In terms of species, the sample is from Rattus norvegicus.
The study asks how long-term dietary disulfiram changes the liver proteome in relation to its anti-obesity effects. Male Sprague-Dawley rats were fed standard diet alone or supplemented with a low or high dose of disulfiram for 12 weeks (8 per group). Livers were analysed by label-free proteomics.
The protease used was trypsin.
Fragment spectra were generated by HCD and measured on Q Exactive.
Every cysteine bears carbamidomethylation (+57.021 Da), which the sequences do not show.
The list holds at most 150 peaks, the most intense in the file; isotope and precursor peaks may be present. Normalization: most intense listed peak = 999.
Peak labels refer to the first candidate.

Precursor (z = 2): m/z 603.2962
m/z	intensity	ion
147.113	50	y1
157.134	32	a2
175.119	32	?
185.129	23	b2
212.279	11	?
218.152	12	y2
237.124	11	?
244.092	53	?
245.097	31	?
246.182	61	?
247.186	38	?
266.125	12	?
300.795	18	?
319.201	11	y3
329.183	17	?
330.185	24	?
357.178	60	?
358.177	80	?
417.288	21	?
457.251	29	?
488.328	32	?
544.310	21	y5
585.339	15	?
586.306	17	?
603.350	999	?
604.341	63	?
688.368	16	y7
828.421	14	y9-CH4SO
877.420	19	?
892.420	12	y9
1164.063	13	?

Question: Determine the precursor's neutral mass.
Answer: The value is 1204.578 Da, the product of (m/z − 1.00728) and 2.

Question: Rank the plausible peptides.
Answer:
* ALEGM(+15.99)GSPQTAK 99%

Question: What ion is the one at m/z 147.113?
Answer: m/z 147.113 is due to y1, that is, the last residue (K), charge 1+.

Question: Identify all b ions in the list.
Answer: b2.

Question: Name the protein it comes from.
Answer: Clustered mitochondria protein homolog (Cluh, A0A0U1RRV5), residues 1329 to 1340.

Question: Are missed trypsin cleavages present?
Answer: Count: 0.